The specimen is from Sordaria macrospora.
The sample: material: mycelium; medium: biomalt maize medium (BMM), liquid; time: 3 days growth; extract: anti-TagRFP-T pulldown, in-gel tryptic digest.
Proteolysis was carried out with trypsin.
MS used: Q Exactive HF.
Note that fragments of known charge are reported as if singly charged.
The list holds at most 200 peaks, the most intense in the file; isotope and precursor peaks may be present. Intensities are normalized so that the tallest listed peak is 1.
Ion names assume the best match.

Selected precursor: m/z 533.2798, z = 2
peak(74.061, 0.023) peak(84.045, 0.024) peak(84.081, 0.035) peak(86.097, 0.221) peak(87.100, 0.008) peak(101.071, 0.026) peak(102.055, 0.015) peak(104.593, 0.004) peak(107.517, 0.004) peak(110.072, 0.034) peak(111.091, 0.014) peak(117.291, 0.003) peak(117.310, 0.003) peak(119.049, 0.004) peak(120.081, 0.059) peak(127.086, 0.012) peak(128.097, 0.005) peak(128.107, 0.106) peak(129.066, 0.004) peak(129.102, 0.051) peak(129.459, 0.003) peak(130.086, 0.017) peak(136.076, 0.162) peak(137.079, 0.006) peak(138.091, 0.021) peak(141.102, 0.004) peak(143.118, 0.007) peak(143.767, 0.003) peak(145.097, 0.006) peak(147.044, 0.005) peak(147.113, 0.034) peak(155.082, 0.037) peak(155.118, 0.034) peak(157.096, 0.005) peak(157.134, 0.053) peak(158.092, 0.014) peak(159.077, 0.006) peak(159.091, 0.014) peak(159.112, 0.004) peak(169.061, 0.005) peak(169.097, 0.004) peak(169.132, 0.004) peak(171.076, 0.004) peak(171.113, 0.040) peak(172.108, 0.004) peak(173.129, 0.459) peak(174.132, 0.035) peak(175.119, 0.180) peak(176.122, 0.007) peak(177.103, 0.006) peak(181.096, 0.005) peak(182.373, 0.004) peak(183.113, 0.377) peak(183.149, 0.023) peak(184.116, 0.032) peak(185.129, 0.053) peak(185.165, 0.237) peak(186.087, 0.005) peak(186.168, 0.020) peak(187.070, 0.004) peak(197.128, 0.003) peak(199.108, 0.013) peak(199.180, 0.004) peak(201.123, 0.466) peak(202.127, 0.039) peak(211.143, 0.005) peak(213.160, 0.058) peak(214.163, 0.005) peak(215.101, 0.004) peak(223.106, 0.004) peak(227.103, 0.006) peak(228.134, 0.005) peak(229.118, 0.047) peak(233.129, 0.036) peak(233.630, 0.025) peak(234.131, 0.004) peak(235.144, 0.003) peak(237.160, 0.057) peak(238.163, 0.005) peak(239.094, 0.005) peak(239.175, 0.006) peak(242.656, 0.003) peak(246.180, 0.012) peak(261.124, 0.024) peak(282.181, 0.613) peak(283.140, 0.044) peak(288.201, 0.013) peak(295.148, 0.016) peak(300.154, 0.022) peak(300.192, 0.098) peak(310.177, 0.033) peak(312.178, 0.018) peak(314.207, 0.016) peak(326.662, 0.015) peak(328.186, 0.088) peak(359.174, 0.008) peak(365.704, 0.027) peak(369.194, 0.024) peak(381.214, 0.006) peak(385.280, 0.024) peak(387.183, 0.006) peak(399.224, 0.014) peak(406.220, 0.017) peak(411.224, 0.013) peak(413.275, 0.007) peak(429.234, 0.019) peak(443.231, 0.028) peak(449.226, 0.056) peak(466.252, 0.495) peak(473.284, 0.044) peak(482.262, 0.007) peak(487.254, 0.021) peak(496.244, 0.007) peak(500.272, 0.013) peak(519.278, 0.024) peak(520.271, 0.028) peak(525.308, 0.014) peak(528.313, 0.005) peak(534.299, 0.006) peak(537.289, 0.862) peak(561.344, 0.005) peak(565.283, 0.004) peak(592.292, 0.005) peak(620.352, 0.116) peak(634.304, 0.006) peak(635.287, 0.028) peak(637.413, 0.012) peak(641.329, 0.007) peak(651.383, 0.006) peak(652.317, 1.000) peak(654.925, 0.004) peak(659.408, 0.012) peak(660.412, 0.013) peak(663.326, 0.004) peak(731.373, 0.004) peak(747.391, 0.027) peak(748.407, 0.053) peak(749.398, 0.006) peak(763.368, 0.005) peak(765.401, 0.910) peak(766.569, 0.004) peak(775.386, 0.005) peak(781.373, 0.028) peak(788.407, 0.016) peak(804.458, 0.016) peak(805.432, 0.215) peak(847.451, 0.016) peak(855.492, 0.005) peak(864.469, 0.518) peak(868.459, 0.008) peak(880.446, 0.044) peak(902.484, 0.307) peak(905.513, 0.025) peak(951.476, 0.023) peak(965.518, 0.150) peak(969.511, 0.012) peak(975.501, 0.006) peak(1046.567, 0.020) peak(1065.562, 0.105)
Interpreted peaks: 175.119: y1+ +R | 288.201: y2+ +L | 473.284: y4+ +AN | 620.352: y5+ +F | 748.407: y6+ +Q | 805.432: y7+ +G | 902.484: y8+ +P | 261.124: b2+ +YP | 158.092: y1-NH3+ | 788.407: y7-NH3+ | 443.231: y8-NH3++ | 233.129: a2+ | 84.045: Q-NH3 immonium | 86.097: L/I immonium | 101.071: Q immonium | 120.081: F immonium | 136.076: Y immonium | 87.100: L/I immonium 13C | 137.079: Y immonium 13C | 176.122: y1+ 13C | 234.131: a2+ 13C
Potential peptides:
1. YPGQFANLR (confidence 99%)
Modifications: none | Elemental formula: C49H72N14O13 | Theoretical neutral mass: 1064.5403 Da | Precursor mass error: +4.4 ppm | Backbone bonds with an ion: 7 of 8 | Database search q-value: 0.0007 | Source protein: 4-aminobutyrate aminotransferase (SMACR_01953, A0A8S8ZN27) | Protein positions: 443-451 | Order not shown by the fragments: A6-N7